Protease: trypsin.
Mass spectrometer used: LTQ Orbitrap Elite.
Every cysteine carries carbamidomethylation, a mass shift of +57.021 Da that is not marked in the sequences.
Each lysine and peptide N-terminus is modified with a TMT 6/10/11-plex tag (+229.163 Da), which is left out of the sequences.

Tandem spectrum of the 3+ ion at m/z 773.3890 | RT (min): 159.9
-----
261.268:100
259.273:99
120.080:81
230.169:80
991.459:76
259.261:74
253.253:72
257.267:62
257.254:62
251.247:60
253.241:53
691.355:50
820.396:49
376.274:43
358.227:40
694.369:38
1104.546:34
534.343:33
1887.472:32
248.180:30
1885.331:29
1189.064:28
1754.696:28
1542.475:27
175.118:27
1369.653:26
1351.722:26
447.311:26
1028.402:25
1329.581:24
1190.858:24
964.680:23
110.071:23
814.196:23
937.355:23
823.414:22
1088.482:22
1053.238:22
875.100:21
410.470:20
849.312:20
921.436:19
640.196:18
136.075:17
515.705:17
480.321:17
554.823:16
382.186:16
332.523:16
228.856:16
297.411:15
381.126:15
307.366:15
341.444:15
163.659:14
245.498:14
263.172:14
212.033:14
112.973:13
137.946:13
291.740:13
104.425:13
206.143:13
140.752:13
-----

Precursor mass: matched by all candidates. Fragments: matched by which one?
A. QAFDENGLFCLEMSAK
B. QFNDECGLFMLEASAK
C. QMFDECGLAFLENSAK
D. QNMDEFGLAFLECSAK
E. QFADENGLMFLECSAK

E - QFADENGLMFLECSAK. Ion types: b and y; matched: 8 for A, 4 for B, 5 for C, 6 for D and 10 for E.

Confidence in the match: confident
Assignments: 120.080 (immonium F); 230.169 (cleaved tag); 358.227 (b1); 376.274 (y1); 447.311 (y2); 534.343 (y3); 691.355 (b4); 694.369 (y4); 820.396 (b5); 823.414 (y5); 991.459 (b7); 1104.546 (b8)